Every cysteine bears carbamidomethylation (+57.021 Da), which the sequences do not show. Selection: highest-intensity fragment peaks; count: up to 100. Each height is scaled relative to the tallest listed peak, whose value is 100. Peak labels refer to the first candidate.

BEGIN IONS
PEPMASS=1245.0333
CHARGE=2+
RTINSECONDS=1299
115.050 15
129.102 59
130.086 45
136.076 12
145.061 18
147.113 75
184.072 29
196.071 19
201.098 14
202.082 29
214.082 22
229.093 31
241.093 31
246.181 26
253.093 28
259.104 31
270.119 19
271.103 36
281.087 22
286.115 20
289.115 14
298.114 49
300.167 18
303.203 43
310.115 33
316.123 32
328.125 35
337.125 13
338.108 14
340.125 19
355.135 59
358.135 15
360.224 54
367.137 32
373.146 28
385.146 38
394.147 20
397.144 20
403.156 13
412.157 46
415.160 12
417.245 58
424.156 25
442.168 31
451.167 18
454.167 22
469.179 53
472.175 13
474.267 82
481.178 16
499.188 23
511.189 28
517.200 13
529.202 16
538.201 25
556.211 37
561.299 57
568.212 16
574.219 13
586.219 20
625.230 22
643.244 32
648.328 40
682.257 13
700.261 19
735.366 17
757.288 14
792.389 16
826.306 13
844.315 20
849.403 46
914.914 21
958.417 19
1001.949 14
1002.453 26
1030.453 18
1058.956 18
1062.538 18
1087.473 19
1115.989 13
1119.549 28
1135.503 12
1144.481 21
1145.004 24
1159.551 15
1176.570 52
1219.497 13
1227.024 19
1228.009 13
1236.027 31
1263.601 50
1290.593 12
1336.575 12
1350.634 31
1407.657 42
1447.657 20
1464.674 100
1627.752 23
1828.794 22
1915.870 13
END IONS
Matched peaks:
* 147.113 = y1 +K
* 246.181 = y2 +V
* 303.203 = y3 +G
* 360.224 = y4 +G
* 417.245 = y5 +G
* 474.267 = y6 +G
* 561.299 = y7 +S
* 648.328 = y8 +S
* 735.366 = y9 +S
* 792.389 = y10 +G
* 849.403 = y11 +G
* 1062.538 = y13 +GR
* 1119.549 = y14 +G
* 1176.570 = y15 +G
* 1263.601 = y16 +S
* 1350.634 = y17 +S
* 1407.657 = y18 +G
* 1464.674 = y19 +G
* 1627.752 = y20 +Y
* 1828.794 = y23 +GGS
* 914.914 = y23^2
* 1915.870 = y24 +S
* 958.417 = y24^2
* 1001.949 = y25^2 +S
* 1030.453 = y26^2 +G
* 1058.956 = y27^2 +G
* 1087.473 = y28^2 +G
* 1115.989 = y29^2 +G
* 115.050 = b2 +GG
* 202.082 = b3 +S
* 259.104 = b4 +G
* 316.123 = b5 +G
* 373.146 = b6 +G
* 574.219 = b9 +GGS
* 129.102 = y1-H2O
* 130.086 = y1-NH3
* 1159.551 = y15-NH3
* 1447.657 = y19-NH3
* 1135.503 = y30-H2O^2
* 184.072 = b3-H2O
* 241.093 = b4-H2O
* 298.114 = b5-H2O
* 355.135 = b6-H2O
* 412.157 = b7-H2O
* 469.179 = b8-H2O
* 556.211 = b9-H2O
* 643.244 = b10-H2O
* 700.261 = b11-H2O
* 757.288 = b12-H2O
* 844.315 = b13-H2O
* 1236.027 = p-H2O^2
* 145.061 = internal-GS
* 229.093 = internal-GGGG
* 289.115 = internal-GGSS
* 136.076 = imm. Y
* 1002.453 = y25^2 M+1
Suggested sequence: GGSGGGGGSSGGSYGGSSGGGRGGSSSGGGGVK
Match confidence: confident
Modifications: none | Elemental formula: C93H149N37O44 | Calculated mass: 2488.0559 Da | Mass error: -1.6 ppm | Explained intensity: 67% | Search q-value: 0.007 | From protein: Keratin, type II cytoskeletal 1 (Krt1, P04104) | Position in protein: 586-618 | Species: Mus musculus | Order not shown by the fragments: G11-S13, G21-R22

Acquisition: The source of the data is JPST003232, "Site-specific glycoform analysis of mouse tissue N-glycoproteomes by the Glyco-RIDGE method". Sample: Mus musculus. The sample: material: stomach. Digestion of the proteins employed trypsin. Acquisition was done on LTQ Orbitrap Velos.